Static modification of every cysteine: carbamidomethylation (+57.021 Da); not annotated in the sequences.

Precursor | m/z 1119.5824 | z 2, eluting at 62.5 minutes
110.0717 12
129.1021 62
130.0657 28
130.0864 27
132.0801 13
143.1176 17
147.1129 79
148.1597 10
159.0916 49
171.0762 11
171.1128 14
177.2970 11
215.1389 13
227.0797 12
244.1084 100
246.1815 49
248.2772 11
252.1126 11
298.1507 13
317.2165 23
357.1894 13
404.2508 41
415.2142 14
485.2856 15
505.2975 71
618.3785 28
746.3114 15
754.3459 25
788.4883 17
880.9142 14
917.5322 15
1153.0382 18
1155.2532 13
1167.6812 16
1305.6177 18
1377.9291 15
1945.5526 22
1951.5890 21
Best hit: WGIGVDSNQNHLEGIITSAVK (0.99)
Modifications: none
Molecular formula: C98H156N28O32
Calculated mass: 2237.1440 Da
Precursor mass error: +2.8 ppm
Intensity explained: 70%
Stretches of unproven order: W1-G2, G4-N10, H11-L12
Ions assigned: 244.1084 b2 | 147.1129 y1 | 505.2975 y5 | 129.1021 y1-H2O | 246.1815 y2 | 159.0916 imm(W) | 404.2508 y4 | 618.3785 y6 | 130.0864 y1-NH3 | 754.3459 b14^2 | 317.2165 y3 | 143.1176 int GI-CO | 788.4883 y8 | 1167.6812 y11 | 917.5322 y9 | 171.1128 int GI | 215.1389 int IT | 357.1894 b3 | 110.0717 imm(H)

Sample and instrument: Sample conditions: material: cell pellet. Enzyme: trypsin. Spectrometer: Q Exactive.